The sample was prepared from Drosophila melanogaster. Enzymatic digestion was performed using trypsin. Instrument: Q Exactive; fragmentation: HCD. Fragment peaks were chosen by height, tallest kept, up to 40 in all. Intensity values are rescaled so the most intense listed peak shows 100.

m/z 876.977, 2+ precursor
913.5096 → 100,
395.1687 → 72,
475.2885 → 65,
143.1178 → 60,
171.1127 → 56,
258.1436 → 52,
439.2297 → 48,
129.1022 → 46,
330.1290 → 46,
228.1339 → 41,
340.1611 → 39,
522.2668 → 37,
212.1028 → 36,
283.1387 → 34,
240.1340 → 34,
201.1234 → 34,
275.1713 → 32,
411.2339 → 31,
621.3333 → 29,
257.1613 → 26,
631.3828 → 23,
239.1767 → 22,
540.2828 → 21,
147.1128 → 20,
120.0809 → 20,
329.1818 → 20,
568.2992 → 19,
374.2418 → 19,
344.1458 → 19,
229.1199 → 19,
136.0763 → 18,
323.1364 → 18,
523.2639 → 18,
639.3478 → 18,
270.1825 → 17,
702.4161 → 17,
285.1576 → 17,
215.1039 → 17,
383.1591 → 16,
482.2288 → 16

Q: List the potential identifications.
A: GLVDDLNLPNAGVTVQK (confident, 99%)

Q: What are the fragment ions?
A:
913.5096  y9+
475.2885  y4+
143.1178  a2+
171.1127  b2+
258.1436  y2-NH3+
439.2297  internal NLPN
129.1022  y1-H2O+
330.1290  internal VDD
228.1339  internal AGV
340.1611  internal PNAG
283.1387  internal PNA
275.1713  y2+
257.1613  y2-H2O+
631.3828  y6+
540.2828  internal PNAGVT
147.1128  y1+
329.1818  internal TVQ
374.2418  y3+
344.1458  internal DDL
270.1825  b3+
702.4161  y7+
482.2288  b5-H2O+